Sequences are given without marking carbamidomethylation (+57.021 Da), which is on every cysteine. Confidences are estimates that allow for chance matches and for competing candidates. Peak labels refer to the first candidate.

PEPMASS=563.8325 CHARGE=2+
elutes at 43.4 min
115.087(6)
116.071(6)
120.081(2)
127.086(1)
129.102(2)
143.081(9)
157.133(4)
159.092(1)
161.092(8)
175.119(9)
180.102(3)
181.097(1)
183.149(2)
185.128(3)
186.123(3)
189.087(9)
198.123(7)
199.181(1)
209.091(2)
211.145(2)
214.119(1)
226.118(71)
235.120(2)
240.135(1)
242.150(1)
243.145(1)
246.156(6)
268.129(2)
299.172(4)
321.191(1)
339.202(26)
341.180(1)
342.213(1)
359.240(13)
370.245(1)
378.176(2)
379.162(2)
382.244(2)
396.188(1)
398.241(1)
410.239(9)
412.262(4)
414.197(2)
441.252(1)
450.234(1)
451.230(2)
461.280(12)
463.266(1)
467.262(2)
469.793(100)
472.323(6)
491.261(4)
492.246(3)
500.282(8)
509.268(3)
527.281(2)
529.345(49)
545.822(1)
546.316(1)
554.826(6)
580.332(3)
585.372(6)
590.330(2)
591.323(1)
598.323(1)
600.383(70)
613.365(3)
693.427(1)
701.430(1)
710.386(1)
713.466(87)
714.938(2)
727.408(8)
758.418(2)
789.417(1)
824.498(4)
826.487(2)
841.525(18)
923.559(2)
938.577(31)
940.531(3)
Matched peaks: 469.793 [y9++]; 713.466 [y7+]; 226.118 [internal-PQ]; 600.383 [y6+]; 529.345 [y5+]; 938.577 [y9+]; 339.202 [internal-PQL]; 841.525 [y8+]; 359.240 [y3+]; 461.280 [y9-NH3++]; 410.239 [internal-PQLA]; 175.119 [y1+]; 189.087 [b2+]; 161.092 [a2+]; 198.123 [internal-PQ-CO]; 246.156 [y2+]; 472.323 [y4+]; 554.826 [precursor-H2O++]; 824.498 [y8-NH3+]; 157.133 [internal-LA-CO]; 185.128 [internal-LA]; 509.268 [b5-H2O+]; 527.281 [b5+]; 414.197 [b4+]; 467.262 [internal-PQLAG]; 268.129 [b3-H2O+]; 242.150 [internal-QL]; 342.213 [y3-NH3+]; 396.188 [b4-H2O+]; 598.323 [b6+]
Candidates:
- STPQLAGILAR: secure
Mass error: -0.1 ppm; Backbone bonds with an ion: 9 of 10; Protein's organism: Homo sapiens; Observed mass: 1125.650 Da; Order not shown by the fragments: S1-T2

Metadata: Sample origin: Homo sapiens. Method used for fragmentation: HCD.